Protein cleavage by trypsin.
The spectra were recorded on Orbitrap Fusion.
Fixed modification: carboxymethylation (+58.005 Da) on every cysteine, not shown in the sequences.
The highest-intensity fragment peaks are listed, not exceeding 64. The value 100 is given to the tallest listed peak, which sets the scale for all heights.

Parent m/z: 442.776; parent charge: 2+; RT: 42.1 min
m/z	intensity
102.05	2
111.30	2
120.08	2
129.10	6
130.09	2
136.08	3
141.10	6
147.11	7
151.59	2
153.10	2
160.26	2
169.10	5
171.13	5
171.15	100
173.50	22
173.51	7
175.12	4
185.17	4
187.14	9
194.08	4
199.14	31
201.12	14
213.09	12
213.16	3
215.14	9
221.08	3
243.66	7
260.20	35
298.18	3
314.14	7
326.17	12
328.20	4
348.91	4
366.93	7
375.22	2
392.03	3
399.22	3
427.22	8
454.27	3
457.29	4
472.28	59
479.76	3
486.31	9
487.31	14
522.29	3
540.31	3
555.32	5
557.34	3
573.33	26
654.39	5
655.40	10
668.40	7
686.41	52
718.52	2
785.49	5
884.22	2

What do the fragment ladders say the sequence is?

The neutral mass of the precursor (m/z 442.776, 2+) is 883.537 Da.

Reading from the C-terminal end, the y series starts at water plus a proton (19.018):
y1 147.11: +128.09 = K
y2 260.20: +113.09 = L/I
y3 375.22: +115.02 = D
y4 472.28: +97.06 = P
y5 573.33: +101.05 = T
y6 686.41: +113.08 = L/I
y7 785.49: +99.08 = V
Mass difference, last y ion to MH+: 99.05 = V

The spectrum matches VVITPDIK, whose calculated mass is 883.538 Da. The mass differences alone cannot distinguish L from I.

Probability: 0.99
Peaks accounted for: a2 171.15, y4 472.28, y6 686.41, y2 260.20, b2 199.14, y5 573.33, internal PDI 326.17, internal PD 213.09, internal IT 215.14, internal IT-CO 187.14, internal ITPD 427.22, y6-H2O 668.40, y1 147.11, internal TPD 314.14, y1-H2O 129.10, y5-H2O 555.32, y7 785.49, internal VI-CO 185.17, y4-H2O 454.27, internal VI 213.16, y3 375.22, y1-NH3 130.09